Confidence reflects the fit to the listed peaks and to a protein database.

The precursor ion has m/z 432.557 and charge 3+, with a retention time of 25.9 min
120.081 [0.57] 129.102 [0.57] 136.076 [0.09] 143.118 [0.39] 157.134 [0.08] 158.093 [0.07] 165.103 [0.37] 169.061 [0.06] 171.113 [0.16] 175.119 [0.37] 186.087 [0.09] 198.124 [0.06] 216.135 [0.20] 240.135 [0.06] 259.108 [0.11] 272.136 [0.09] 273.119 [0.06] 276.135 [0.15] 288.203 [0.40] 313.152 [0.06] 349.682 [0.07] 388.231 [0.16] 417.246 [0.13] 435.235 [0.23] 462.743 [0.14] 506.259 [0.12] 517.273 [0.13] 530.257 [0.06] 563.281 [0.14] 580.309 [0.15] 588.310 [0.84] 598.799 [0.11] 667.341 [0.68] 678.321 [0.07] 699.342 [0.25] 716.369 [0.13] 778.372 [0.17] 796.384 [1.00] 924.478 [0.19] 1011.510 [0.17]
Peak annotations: y6 (796.384); y5 (667.341); y2 (288.203); a2 (143.118); y1 (175.119); internal SK (216.135); y7 (924.478); y6-H2O (778.372); y8 (1011.510); b2 (171.113); y4 (580.309); y9 2+ (563.281); y7 2+ (462.743); y3 (417.246); y8 2+ (506.259); y10 2+ (598.799); imm. Y (136.076); internal AN (186.087); y1-NH3 (158.093); internal SK-H2O (198.124); internal ANS (273.119)
Assignment: VANSKESYELR, probability 99%
Elemental formula: C55H90N16O20
Matched intensity: 55%
Protein match: Large ribosomal subunit protein eL22 (RPL22, P35268)
Protein positions: 103-113
Neutral mass: 1294.649 Da
Order taken from the database: none

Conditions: Source species: Homo sapiens. Recorded for this sample: clinical group: histologically normal; time: fetal; material: liver; extract: basic reversed-phase peptide fractionation; method: basic reversed-phase fractionation, LTQ Orbitrap Elite; fraction: 07. The fragmentation method was HCD.